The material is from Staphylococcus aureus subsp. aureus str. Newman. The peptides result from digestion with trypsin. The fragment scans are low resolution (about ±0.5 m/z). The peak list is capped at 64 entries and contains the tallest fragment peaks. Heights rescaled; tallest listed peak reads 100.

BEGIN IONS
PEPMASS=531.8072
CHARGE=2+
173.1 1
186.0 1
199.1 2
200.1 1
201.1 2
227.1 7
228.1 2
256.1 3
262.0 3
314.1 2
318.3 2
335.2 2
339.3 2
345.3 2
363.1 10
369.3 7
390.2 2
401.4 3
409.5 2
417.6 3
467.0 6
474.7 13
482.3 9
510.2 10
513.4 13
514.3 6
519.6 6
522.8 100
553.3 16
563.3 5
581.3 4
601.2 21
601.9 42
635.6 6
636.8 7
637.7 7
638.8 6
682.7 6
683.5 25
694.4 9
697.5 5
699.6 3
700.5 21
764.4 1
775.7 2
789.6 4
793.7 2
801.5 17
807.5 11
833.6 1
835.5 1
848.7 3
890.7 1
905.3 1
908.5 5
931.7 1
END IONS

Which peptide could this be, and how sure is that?
GGFTFAILTK(+8)
Probability correct: 99%

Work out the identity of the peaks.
{"256.1": "y2", "262.0": "b3", "345.3": "b4-H2O", "363.1": "b4", "369.3": "y3", "401.4": "y7 2+", "474.7": "y8 2+", "482.3": "y4", "510.2": "b5", "522.8": "precursor-H2O 2+", "553.3": "y5", "563.3": "b6-H2O", "581.3": "b6", "683.5": "y6-NH3", "694.4": "b7", "700.5": "y6", "801.5": "y7", "807.5": "b8", "908.5": "b9"}

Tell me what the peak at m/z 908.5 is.
m/z 908.5 corresponds to b9, i.e. the first 9 residues (GGFTFAILT), charge 1+.

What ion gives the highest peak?
That's precursor-H2O 2+ at m/z 522.8, in other words the whole peptide after loss of water.